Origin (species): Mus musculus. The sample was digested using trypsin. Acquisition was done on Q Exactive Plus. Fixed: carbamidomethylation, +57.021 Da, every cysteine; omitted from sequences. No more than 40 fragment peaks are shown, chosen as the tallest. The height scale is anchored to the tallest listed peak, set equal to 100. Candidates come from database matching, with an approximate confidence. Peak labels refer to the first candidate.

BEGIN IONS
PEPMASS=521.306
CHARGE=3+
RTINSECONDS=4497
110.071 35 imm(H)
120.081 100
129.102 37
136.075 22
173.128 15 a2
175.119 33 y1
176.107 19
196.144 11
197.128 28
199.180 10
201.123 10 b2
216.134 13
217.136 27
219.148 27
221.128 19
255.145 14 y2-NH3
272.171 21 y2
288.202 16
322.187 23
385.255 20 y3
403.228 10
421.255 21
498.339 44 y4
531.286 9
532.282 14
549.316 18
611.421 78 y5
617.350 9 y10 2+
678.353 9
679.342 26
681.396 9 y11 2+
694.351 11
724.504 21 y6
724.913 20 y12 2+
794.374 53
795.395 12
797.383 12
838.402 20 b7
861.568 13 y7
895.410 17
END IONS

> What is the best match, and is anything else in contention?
{"ISKEQDHIIIIPR": 0.99}